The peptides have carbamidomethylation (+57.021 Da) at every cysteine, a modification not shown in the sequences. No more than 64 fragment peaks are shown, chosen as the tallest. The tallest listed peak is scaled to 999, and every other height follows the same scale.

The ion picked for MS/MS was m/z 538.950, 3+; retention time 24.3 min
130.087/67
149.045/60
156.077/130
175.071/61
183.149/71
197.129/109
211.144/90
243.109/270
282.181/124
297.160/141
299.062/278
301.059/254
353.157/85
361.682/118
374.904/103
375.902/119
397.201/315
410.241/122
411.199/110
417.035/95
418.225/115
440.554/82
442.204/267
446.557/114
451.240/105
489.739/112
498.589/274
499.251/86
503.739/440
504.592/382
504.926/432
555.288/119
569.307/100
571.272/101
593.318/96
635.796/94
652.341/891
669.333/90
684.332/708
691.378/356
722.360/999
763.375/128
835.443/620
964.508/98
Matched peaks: [(156.077, "y1 +H"), (243.109, "y2 +S"), (442.204, "y4 +AQ"), (555.288, "y5 +L"), (652.341, "y6 +P"), (451.240, "b4"), (593.318, "b6 +AA"), (297.160, "b6^2+"), (722.360, "b7 +E"), (361.682, "b7^2+"), (835.443, "b8 +I"), (418.225, "b8^2+"), (353.157, "y3-H2O"), (763.375, "y7-NH3"), (183.149, "int. PL-CO"), (211.144, "int. PL"), (282.181, "int. PLA"), (410.241, "int. QPLA")]
Proposed peptide: KGQHAAEIQPLAQSH (secure)
Chemical formula: C69H111N23O22 | Bonds covered: 9 of 14 | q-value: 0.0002 | Protein: Myoglobin (Mb, P04247) | Residues: 80-94 | Observed mass: 1613.828 Da

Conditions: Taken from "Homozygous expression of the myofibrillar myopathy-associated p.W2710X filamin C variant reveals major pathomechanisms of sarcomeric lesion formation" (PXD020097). Sample organism: Mus musculus. Experimental condition: material: soleus muscle fiber sarcoplasm, laser-microdissected; extract: tryptic digest. Cleavage enzyme: trypsin. Acquisition instrument: Q Exactive.